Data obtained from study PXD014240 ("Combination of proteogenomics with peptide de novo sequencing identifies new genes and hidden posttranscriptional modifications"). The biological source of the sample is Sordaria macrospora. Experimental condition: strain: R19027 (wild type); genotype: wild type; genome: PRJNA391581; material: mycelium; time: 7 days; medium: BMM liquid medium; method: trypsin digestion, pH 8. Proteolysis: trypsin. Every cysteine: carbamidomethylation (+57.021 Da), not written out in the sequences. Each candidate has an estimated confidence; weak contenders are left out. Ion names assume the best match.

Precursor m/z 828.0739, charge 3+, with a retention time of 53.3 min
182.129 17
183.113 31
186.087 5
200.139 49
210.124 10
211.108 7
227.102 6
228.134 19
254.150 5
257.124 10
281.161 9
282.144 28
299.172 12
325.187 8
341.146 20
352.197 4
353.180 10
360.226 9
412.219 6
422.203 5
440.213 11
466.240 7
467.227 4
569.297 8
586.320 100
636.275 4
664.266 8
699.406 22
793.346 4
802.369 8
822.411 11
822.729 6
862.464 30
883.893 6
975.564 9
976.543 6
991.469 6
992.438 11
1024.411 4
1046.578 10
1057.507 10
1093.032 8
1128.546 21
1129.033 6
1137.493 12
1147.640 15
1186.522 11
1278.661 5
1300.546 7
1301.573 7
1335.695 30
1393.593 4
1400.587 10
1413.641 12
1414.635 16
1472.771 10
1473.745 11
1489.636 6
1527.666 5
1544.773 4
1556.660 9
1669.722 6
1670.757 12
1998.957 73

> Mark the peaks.
- 360.23: y3+
- 586.32: y5+
- 699.41: y6+
- 862.46: y7+
- 975.56: y8+
- 1046.58: y9+
- 1147.64: y10+
- 1278.66: y11+
- 1335.70: y12+
- 1472.77: y13+
- 1998.96: y18+
- 228.13: b2+
- 299.17: b3+
- 569.30: y5-NH3+
- 991.47: y18-NH3++
- 210.12: b2-H2O+
- 211.11: b2-NH3+
- 281.16: b3-H2O+
- 282.14: b3-NH3+
- 352.20: b4-H2O+
- 353.18: b4-NH3+
- 466.24: b5-H2O+
- 467.23: b5-NH3+
- 793.35: b8-H2O+
- 992.44: b10-H2O+
- 1186.52: b12-H2O+
- 1489.64: b15-H2O+
- 802.37: b16-NH3++
- 883.89: b17-NH3++
- 200.14: a2+
- 822.41: parent-NH3+++
- 186.09: internal-AN
- 227.10: internal-PE
- 257.12: internal-AAN
- 341.15: internal-PEN
- 440.21: internal-PENV
- 664.27: internal-PDDQAH

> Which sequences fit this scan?
QVAANPDDQAHGMTAIYLPENVK
Reliability: 0.99

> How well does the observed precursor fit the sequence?
The error is +1.6 ppm, given a calculated m/z of 828.0726.

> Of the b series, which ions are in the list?
b2 and b3.

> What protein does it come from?
alanine--glyoxylate transaminase (SMACR_02504, A0A8S8ZFM6), residues 361 to 383.

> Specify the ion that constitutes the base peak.
The peak at m/z 586.320 belongs to y5+, i.e. the last 5 residues (PENVK), charge 1+.